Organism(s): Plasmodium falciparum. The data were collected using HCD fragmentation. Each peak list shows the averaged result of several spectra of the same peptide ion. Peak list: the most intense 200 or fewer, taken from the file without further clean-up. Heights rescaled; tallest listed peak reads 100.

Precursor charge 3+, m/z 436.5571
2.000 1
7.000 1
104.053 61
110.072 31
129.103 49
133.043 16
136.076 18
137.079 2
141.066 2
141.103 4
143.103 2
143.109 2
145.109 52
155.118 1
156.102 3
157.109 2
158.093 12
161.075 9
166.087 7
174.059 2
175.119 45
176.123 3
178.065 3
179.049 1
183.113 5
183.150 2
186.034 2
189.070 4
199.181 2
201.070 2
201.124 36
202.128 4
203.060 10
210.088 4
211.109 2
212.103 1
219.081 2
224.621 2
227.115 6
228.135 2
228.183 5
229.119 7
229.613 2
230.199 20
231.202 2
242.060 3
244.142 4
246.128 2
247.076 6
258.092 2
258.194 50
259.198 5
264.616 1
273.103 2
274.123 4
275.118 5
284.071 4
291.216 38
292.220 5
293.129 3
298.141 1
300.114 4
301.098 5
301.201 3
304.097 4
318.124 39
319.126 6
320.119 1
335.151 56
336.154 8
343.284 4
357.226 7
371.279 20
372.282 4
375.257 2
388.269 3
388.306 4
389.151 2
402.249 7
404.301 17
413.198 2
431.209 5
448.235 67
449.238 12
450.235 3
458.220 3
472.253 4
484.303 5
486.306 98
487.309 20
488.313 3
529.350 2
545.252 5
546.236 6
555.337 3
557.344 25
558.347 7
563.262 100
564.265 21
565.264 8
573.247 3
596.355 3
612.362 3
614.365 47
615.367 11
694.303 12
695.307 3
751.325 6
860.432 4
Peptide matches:
- (+144.10)-LIDAGMDIC(+57.02)R 99%
Modified residues: an iTRAQ 4-plex tag on the N-terminus and carbamidomethylation on C9
Calculated mass: 1306.6495 Da
Matched intensity: 75%
Order not fixed by the main ion series: none
Marked peaks:
104.053  imm(M)
133.043  imm(C(cam))
145.109  intact tag
157.109  y1-H2O
158.093  y1-NH3
161.075  internal GM-CO
175.119  y1
176.123  y1+i
189.070  internal GM
201.124  internal ID-CO
202.128  internal ID-CO+i
219.081  internal MD-CO
224.621  y3^2
229.119  internal ID
230.199  a1
231.202  a1+i
246.128  internal IC(+57.02)-CO
247.076  internal MD
258.194  b1
259.198  b1+i
274.123  internal IC(+57.02)
304.097  internal GMD
318.124  y2-NH3
319.126  y2-NH3+i
335.151  y2
336.154  y2+i
343.284  a2
371.279  b2
372.282  b2+i
389.151  internal DIC(+57.02)
431.209  y3-NH3
448.235  y3
449.238  y3+i
450.235  y3+2i
486.306  b3
487.309  b3+i
488.313  b3+2i
529.350  a4
545.252  y4-H2O
546.236  y4-NH3
557.344  b4
558.347  b4+i
563.262  y4
564.265  y4+i
565.264  y4+2i
596.355  b5-H2O
614.365  b5
615.367  b5+i
694.303  y5
695.307  y5+i
751.325  y6
860.432  b7